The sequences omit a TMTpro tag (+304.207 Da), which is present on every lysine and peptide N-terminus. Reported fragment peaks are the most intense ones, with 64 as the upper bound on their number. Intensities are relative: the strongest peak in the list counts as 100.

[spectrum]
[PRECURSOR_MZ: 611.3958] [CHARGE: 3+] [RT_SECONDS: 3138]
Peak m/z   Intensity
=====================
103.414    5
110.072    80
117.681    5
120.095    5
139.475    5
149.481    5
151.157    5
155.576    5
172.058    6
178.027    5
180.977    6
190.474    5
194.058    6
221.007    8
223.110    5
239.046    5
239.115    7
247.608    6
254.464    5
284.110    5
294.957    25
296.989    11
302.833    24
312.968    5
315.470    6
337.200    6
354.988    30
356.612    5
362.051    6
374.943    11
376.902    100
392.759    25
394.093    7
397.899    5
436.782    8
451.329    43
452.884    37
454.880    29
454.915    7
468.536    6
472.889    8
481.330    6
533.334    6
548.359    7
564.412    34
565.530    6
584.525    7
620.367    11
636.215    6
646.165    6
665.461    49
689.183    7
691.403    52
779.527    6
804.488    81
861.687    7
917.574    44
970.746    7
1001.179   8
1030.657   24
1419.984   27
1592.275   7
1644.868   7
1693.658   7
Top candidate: VESALLLHTLK
ID confidence: 99%
Modified residues: only the fixed ones | Matched intensity: 45% | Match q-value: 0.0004 | From protein: Amine oxidase (Aoc1l3, Q6WIZ7) | Taxon: Mus musculus | Measured neutral mass: 1831.166 Da
Labelled peaks: imm(H) 110.07, HT internal 239.12, y4-H2O++ 392.76, y1 451.33, b2 533.33, y2 564.41, b3 620.37, y3 665.46, b4 691.40, b5 804.49, b6 917.57, b7 1030.66

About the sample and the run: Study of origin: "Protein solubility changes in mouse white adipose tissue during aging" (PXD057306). The sample was obtained from Mus musculus. Conditions of this sample: run type: fraction series; material: white adipose tissue; fraction: basic pH reverse phase fraction 12. Protease used: trypsin. Instrument and fragmentation method: Q Exactive HF, HCD.